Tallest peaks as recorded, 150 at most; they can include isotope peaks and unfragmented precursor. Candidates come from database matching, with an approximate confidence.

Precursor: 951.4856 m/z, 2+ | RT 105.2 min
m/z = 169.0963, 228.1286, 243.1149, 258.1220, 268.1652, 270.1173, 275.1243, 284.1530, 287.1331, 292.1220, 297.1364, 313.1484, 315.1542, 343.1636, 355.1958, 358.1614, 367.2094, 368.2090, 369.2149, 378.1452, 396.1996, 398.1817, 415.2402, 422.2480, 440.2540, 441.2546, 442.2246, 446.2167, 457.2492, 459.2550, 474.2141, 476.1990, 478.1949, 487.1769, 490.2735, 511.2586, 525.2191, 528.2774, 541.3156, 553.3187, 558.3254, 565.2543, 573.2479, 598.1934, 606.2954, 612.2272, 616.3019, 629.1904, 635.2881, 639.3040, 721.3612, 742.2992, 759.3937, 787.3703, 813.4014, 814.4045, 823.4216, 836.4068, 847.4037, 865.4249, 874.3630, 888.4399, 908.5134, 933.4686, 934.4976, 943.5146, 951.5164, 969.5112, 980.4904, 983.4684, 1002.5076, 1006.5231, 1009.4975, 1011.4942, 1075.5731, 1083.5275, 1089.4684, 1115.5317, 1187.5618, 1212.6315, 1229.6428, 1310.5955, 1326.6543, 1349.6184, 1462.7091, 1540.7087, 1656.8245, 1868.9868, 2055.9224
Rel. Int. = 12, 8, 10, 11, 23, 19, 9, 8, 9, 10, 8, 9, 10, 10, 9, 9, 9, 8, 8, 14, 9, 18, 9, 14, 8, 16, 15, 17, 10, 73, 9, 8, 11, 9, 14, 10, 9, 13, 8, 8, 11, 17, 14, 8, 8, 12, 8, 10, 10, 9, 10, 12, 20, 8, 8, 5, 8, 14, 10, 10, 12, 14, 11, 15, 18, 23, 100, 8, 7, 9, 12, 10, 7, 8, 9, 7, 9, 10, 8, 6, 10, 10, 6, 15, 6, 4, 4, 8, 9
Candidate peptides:
1. ATPAVLNNDGLDYVPTNK (65%)
2. ATPAVINNDGLDYVPTNK (25%)
Assigned peaks (top candidate): {"422.2480": "b5-H2O", "440.2540": "b5", "442.2246": "y4-NH3", "459.2550": "y4", "558.3254": "y5", "836.4068": "y7", "865.4249": "y16++", "1006.5231": "y9", "1326.6543": "b13-H2O", "1349.6184": "y12", "1462.7091": "y13"}

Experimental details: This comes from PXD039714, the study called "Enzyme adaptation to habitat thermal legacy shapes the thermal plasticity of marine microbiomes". Sample conditions: organism: marine sediment microbial community; material: marine sediment proteome. Proteolytic enzyme: trypsin. Measured on TripleTOF 5600.